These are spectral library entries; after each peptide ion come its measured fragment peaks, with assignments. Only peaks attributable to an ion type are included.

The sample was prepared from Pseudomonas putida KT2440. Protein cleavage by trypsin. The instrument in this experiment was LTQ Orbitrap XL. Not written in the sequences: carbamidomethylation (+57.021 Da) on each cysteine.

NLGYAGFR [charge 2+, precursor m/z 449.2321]
86.097	57	imm(L/I)
87.055	3	a1
136.075	5	imm(Y)
175.118	8	y1
200.138	100	a2
228.133	24	b2
285.154	2	b3
379.207	6	y3
613.303	12	y5
670.328	87	y6
Est. probability: 98%

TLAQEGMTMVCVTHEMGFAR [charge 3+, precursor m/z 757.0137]
187.144	100	a2
200.103	16	int. AQ
215.139	51	b2
286.175	3	b3
581.282	6	y5
604.270	9	y10++
653.805	3	y11++
710.326	6	y6
719.325	3	y12++
769.852	15	y13++
847.384	12	y7
863.880	27	y15++
928.403	21	y16++
948.433	25	y8
983.921	8	y17-NH3++
1027.946	12	y18++
1047.493	6	y9
1207.537	34	y10
1306.609	17	y11
Est. probability: 99%

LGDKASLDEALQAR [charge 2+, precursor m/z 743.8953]
244.128	14	int. DK
414.235	19	b4
467.264	6	b5-H2O
485.271	24	b5
601.328	14	y11++
687.370	37	y6
734.888	12	precursor-H2O++
802.400	34	y7
915.494	13	y8
1002.518	100	y9
1073.552	75	y10
Est. probability: 90%